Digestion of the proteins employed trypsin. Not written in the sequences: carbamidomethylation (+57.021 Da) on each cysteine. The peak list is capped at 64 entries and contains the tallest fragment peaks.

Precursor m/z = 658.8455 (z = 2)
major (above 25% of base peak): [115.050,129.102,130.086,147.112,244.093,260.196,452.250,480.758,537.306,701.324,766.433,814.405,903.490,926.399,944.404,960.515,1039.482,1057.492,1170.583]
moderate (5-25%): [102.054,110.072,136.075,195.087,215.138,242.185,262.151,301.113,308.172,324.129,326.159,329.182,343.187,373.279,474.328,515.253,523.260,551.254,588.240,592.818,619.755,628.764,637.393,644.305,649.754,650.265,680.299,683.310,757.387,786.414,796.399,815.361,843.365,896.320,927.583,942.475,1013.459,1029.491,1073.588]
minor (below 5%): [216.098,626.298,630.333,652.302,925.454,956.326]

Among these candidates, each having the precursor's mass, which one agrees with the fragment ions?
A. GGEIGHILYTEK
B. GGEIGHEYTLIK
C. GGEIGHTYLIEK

B, that is, GGEIGHEYTLIK. b and y ion matches: 13 for A, 21 for B and 15 for C.

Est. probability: 99%
Assignments: 960.515 (y8) | 147.112 (y1) | 1057.492 (b10) | 244.093 (b3) | 130.086 (y1-NH3) | 129.102 (y1-H2O) | 944.404 (b9) | 1039.482 (b10-H2O) | 260.196 (y2) | 926.399 (b9-H2O) | 766.433 (y6) | 1170.583 (b11) | 480.758 (y8^2) | 452.250 (y7^2) | 903.490 (y7) | 115.050 (b2) | 537.306 (y9^2) | 680.299 (b7) | 843.365 (b8) | 102.054 (immonium E) | 637.393 (y5) | 110.072 (immonium H) | 551.254 (b6) | 1073.588 (y9) | 474.328 (y4) | 195.087 (int(GH)) | 373.279 (y3) | 1029.491 (a10) | 136.075 (immonium Y) | 523.260 (a6) | 324.129 (int(GHE)) | 592.818 (y10-H2O^2) | 308.172 (int(IGH)) | 215.138 (int(TL)) | 815.361 (a8) | 242.185 (y2-H2O) | 630.333 (y11^2) | 652.302 (a7) | 216.098 (a3)